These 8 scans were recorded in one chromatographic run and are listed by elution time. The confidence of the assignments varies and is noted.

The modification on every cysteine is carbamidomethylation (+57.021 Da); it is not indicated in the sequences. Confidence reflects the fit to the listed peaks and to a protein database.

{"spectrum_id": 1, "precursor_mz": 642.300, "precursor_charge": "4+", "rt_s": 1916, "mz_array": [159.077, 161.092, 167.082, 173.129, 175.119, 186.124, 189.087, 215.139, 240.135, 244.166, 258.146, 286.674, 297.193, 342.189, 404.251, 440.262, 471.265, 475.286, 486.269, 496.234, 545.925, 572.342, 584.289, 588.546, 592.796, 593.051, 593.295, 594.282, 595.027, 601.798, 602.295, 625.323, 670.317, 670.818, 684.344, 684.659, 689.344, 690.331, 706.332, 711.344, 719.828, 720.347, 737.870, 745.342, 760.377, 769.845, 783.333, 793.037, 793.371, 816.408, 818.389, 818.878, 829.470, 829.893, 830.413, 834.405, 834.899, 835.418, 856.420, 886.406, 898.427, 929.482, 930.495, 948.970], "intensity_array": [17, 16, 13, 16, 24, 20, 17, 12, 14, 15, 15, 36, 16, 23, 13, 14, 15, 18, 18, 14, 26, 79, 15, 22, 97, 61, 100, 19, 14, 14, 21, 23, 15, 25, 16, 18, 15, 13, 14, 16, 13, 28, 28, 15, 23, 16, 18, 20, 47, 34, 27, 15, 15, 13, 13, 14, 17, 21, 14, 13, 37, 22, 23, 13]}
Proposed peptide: none found

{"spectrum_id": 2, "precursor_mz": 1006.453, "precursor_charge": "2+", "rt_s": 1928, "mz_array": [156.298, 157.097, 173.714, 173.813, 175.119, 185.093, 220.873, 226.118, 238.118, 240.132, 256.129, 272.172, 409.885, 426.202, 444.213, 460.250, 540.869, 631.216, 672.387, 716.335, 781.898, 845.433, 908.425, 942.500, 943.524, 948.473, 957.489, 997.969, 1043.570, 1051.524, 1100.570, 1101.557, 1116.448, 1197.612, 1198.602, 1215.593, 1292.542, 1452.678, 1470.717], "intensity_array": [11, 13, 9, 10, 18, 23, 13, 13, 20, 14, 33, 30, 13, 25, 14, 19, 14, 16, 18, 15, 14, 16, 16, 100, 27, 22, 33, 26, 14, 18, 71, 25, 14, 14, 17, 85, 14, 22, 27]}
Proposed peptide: SPASTS(+79.97)SVN(+0.98)GTPGSQLSTPR
Assignment confidence: 90%
Mods: phosphorylation on S6 and deamidation on N9 | Bonds covered: 9 of 19 | Protein match: Serine/threonine-protein kinase DCLK1 (Dclk1, Q9JLM8) | Order not fixed by the main ion series: S1-P2, S4-T5, S6-V8, G10-T11, P12-L16, S17-T18
Peak identities: 157.10 (a2); 175.12 (y1); 185.09 (b2); 238.12 (b3-H2O); 256.13 (b3); 272.17 (y2); 426.20 (b5-H2O); 444.21 (b5); 460.25 (y4); 942.50 (y9); 1100.57 (y11); 1215.59 (y12); 1470.72 (y15-H3PO4)

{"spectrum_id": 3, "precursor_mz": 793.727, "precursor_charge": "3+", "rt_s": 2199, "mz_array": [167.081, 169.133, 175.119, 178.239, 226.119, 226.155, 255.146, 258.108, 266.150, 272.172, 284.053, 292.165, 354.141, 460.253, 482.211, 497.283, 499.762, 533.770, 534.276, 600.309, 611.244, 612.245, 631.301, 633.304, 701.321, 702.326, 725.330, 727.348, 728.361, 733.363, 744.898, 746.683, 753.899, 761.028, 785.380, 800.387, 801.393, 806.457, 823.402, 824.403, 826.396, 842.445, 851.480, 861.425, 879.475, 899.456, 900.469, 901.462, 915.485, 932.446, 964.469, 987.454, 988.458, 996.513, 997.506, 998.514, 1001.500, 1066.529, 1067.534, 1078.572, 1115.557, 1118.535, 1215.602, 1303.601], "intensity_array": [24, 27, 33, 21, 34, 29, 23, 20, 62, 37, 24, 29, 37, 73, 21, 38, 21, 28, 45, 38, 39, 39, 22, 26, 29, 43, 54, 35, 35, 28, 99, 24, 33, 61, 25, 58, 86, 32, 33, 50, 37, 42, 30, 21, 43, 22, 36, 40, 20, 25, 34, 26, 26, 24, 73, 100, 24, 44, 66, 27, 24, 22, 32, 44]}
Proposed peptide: AAQGARPGGLPTPSPGPTTS(+79.97)PGPAR isolated at M+1
Assignment confidence: 30%
Lower-ranked matches: AAQGARPGGLPT(+79.97)PSPGPTTSPGPAR isolated at M+1, probability 5%; AAQGARPGGLPTPSPGPTT(+79.97)SPGPAR isolated at M+1, probability 5%; AAQGARPGGLPTPS(+79.97)PGPTTSPGPAR isolated at M+1, probability 5%
Peak identities for the leading candidate: 175.12 (y1); 482.21 (y9^2+); 497.28 (y5); 826.40 (y17-H2O^2+); 851.48 (a10); 879.48 (b10); 932.45 (b20-H2O^2+); 1118.54 (y23^2+)

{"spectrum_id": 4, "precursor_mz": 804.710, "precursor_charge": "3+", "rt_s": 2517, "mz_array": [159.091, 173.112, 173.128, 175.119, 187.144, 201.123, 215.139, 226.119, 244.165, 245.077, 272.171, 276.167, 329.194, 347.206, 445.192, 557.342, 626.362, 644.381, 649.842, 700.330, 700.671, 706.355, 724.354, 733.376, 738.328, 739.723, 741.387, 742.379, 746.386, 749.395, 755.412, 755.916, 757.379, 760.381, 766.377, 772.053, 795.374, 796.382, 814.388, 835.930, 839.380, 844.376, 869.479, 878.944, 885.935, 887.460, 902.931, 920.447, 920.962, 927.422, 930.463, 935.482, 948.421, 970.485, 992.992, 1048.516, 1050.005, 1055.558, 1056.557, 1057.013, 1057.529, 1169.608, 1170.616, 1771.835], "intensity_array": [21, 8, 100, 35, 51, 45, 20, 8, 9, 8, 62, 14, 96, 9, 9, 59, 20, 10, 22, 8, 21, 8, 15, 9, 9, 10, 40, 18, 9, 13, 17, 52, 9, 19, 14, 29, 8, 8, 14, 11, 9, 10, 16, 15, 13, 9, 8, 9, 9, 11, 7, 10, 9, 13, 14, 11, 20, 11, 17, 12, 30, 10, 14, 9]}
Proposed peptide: TVEDLKNNESQWKDS(+79.97)PLATR isolated at M+1
Assignment confidence: 98%
Mods: phosphorylation on S15 | Bonds covered: 7 of 19 | Order not fixed by the main ion series: T1-V2, E3-D4, K6-S15, P16-L17
Peak identities: 159.09 (immonium W); 173.13 (a2); 175.12 (y1); 201.12 (b2); 245.08 (int(ED)); 276.17 (y2); 329.19 (y3-H2O); 347.21 (y3); 445.19 (b4); 557.34 (y5); 626.36 (y6-H3PO4); 741.39 (y7-H3PO4); 757.38 (y13-H3PO4^2+); 814.39 (y14-H3PO4^2+); 869.48 (y8-H3PO4); 927.42 (y15^2+); 1055.56 (y9-H3PO4); 1056.56 (y9-H3PO4 isotope); 1057.01 (y18-H3PO4^2+)

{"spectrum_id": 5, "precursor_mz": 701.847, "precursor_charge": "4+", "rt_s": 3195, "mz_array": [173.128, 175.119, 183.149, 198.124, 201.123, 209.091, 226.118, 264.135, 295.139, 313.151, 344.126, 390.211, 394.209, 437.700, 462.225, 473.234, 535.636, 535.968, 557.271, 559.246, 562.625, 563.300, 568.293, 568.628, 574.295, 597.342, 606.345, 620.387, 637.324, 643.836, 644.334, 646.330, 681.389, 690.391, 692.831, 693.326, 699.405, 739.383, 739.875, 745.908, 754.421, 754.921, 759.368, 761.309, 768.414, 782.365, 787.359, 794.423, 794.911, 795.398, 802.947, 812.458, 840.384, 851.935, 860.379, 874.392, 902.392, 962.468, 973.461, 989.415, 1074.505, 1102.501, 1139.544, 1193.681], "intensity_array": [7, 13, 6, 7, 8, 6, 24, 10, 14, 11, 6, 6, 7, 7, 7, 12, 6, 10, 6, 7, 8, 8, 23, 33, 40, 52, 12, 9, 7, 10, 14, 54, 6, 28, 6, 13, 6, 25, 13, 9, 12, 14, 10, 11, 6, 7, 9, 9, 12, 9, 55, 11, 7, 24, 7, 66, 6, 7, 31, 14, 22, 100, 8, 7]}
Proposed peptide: LSN(+0.98)GRTEDVEPQSVPLLARS(+79.97)PSTNR
Assignment confidence: 90%
Mods: deamidation on N3 and phosphorylation on S20 | Bonds covered: 10 of 24 | Protein match: Receptor-type tyrosine-protein phosphatase alpha (Ptpra, P18052) | Order not fixed by the main ion series: L1-S2, N3-E7, P11-Q12, S13-V14, P15-S20, P21-S22, T23-N24
Peak identities: 173.13 (a2); 175.12 (y1); 198.12 (int(PQ-CO)); 201.12 (b2); 226.12 (int(PQ)); 295.14 (int(PQS-H2O)); 313.15 (int(PQS)); 390.21 (y3); 437.70 (b8^2+); 557.27 (y5-NH3); 568.29 (y15^3+); 568.63 (y15^3+ isotope); 574.30 (y5); 597.34 (y11-H3PO4^2+); 637.32 (y11-H2O^2+); 644.33 (y17^3+); 646.33 (y11^2+); 690.39 (y13-H3PO4^2+); 739.38 (y13^2+); 754.42 (y14-H3PO4^2+); 754.92 (y14-H3PO4^2+ isotope); 759.37 (b7); 802.95 (y15-H3PO4^2+); 851.94 (y15^2+); 874.39 (b8); 973.46 (b9); 1074.51 (a10); 1102.50 (b10); 1193.68 (y11-H3PO4)

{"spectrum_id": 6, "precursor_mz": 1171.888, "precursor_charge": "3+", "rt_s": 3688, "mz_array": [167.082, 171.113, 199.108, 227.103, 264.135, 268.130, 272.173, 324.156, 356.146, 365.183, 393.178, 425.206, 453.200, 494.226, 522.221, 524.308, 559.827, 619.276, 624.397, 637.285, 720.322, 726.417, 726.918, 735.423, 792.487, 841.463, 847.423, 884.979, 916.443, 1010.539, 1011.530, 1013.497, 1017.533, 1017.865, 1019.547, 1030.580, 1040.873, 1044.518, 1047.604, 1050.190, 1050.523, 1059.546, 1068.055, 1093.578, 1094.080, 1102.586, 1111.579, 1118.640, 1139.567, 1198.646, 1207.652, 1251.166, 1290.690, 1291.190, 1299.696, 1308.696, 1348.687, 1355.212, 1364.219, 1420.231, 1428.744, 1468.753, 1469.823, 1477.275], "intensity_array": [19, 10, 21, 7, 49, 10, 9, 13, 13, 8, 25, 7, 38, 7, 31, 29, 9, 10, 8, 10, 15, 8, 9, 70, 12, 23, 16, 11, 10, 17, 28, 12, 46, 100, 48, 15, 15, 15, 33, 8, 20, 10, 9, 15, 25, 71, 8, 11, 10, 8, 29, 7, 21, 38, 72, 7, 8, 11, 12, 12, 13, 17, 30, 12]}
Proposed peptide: TPSPPEEPSPLPS(+79.97)PT(+79.97)ASPN(+0.98)HTLAPASPAPVRPR
Assignment confidence: 90%
Mods: phosphorylation on S13, phosphorylation on T15 and deamidation on N19 | Bonds covered: 9 of 32 | Order not fixed by the main ion series: T1-P2, S3-A16, P18-N19, H20-L22, P24-S26, P27-A28, P29-R31, P32-R33
Peak identities: 171.11 (a2); 199.11 (b2); 268.13 (b3-H2O); 272.17 (y2); 324.16 (int(PPE)); 356.15 (int(PEE)); 365.18 (b4-H2O); 453.20 (int(PPEE)); 524.31 (y10^2+); 559.83 (y11^2+); 624.40 (y5); 637.29 (int(PSPPEE)); 720.32 (b7-H2O); 726.42 (y14-H2O^2+); 726.92 (y14-H2O^2+ isotope); 735.42 (y14^2+); 792.49 (y7); 841.46 (y16^2+); 884.98 (y17^2+); 1010.54 (y20-H3PO4^2+); 1030.58 (y10-NH3); 1047.60 (y10); 1050.52 (y20-H2O^2+); 1118.64 (y11)

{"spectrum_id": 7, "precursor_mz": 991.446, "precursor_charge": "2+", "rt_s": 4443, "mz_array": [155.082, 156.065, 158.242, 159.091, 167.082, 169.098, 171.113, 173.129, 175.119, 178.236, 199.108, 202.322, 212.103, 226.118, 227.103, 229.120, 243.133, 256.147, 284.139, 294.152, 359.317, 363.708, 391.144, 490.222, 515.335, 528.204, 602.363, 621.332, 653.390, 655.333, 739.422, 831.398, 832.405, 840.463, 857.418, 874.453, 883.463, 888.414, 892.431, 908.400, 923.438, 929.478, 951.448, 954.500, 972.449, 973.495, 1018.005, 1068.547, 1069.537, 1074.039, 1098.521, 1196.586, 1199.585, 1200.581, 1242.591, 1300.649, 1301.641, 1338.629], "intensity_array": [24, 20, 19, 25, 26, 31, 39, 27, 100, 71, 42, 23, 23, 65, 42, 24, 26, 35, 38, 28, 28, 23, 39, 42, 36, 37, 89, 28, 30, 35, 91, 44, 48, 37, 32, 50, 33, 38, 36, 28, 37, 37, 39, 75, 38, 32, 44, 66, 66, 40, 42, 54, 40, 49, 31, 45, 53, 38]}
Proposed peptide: MNS(+79.97)PTATMNNTHSNILR
Assignment confidence: 80%
Lower-ranked matches: MNSPT(+79.97)ATMNNTHSNILR, probability 5%
Protein match: Glutamate receptor ionotropic, NMDA 2B (Grin2b, Q01097)
Peak identities for the leading candidate: 175.12 (y1); 515.34 (y4); 602.36 (y5); 739.42 (y6); 840.46 (y7); 954.50 (y8); 1068.55 (y9); 1199.59 (y10); 1200.58 (y10 isotope); 1300.65 (y11); 1301.64 (y11 isotope)

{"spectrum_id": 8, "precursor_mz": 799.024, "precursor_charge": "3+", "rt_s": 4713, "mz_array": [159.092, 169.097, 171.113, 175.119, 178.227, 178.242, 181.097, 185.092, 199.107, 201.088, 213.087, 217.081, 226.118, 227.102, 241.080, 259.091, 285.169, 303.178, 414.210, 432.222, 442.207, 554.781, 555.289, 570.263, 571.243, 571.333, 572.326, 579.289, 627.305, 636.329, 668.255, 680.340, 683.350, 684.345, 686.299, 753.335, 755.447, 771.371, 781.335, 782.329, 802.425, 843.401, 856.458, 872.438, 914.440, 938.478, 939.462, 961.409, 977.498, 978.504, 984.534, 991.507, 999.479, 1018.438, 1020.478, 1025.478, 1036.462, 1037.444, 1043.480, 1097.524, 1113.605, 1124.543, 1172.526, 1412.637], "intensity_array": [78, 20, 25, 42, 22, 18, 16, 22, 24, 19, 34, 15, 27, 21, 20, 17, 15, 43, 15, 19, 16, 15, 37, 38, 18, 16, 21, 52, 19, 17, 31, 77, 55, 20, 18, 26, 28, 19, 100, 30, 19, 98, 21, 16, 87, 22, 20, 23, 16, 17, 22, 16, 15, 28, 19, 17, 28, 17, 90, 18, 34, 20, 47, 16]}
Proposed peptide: RQS(+79.97)TDLPTGWEEAYTFEGAR isolated at M+1
Assignment confidence: 50%
Lower-ranked matches: RQST(+79.97)DLPTGWEEAYTFEGAR isolated at M+1, probability 50%
Protein match: Pleckstrin homology domain containing, family A member 5 (Plekha5, E9Q6H8)
Peak identities for the leading candidate: 159.09 (immonium W); 171.11 (int(PT-CO)); 175.12 (y1); 181.10 (int(PT-H2O)); 199.11 (int(PT)); 201.09 (int(EA)); 217.08 (int(TD)); 241.08 (int(EE-H2O)); 259.09 (int(EE)); 285.17 (b2); 303.18 (y3); 414.21 (y4-H2O); 432.22 (y4); 442.21 (int(PTGW)); 570.26 (b5-H3PO4); 579.29 (y5); 627.31 (b11-H3PO4^2+); 680.34 (y6); 683.35 (b6-H3PO4); 753.34 (a6); 781.34 (b6); 843.40 (y7); 914.44 (y8); 938.48 (b9-H3PO4); 961.41 (b8-H2O); 1018.44 (b9-H2O); 1025.48 (y9-H2O); 1036.46 (b9); 1037.44 (b17-H2O^2+); 1043.48 (y9); 1124.54 (b10-H3PO4); 1172.53 (y10)

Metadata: Species sampled: Mus musculus. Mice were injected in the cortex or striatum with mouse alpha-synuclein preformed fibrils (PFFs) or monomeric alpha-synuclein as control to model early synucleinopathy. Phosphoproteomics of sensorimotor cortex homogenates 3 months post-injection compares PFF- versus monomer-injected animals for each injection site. The sample: strain: C57; material: sensorimotor cortex homogenate; treatment: monomeric alpha-synuclein (control); time: 3 months post-injection; extract: phosphopeptide enrichment (PolyMAC). Digestion: trypsin. Instrument: Orbitrap Fusion Lumos, HCD.